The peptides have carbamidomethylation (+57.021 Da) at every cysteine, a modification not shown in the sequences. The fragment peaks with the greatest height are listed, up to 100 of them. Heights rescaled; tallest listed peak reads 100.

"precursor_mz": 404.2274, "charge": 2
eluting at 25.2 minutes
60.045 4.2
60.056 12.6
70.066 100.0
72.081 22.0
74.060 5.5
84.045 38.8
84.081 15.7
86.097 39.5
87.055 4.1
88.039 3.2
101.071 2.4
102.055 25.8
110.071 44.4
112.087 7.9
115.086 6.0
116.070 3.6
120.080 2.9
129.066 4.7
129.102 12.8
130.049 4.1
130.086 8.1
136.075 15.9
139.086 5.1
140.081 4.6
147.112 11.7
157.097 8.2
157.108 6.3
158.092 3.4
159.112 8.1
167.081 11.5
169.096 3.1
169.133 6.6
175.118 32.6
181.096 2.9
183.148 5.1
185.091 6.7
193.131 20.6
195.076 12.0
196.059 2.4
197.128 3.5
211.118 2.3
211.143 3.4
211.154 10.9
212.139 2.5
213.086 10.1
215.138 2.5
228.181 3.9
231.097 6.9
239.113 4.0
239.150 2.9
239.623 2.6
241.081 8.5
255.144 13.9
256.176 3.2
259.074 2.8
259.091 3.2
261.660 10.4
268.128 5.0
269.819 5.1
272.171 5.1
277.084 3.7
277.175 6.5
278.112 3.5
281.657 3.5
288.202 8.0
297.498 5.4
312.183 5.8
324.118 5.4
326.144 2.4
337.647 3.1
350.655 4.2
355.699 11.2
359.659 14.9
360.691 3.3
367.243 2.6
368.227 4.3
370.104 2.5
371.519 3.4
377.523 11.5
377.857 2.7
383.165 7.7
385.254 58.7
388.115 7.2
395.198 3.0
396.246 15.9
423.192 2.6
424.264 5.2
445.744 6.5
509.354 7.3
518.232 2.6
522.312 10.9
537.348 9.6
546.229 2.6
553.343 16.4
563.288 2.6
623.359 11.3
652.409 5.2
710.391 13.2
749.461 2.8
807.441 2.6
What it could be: {"PHTSPLR": "low", "HTPSPLR": "very low"}
More than one sequence is compatible with the scan.
Peak annotations for the first candidate:
Imm-S 60.045
Imm-P 70.066
Imm-T 74.060
Imm-L/I 86.097
Imm-H 110.071
Imm-R-NH3 112.087
y1-H2O 157.108
y1-NH3 158.092
y1 175.118
y2 288.202
internal-HTS 326.144
y6(2+) 355.699
y3-H2O 367.243
y3-NH3 368.227
y3 385.254
b4 423.192
y6 710.391
p 807.441
Likely interfering peptide: RVPAIPR (2+, m/z 404.76): b2 256.176, y2 272.171, b4 424.264, b5 537.348, y5 553.343, y6 652.409

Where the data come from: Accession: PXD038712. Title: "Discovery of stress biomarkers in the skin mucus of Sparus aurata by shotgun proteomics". In terms of species, the sample is from Sparus aurata. Sample conditions: material: skin mucus; treatment: hypoxia. Proteolysis was carried out with trypsin. Mass spectrometer: Q Exactive.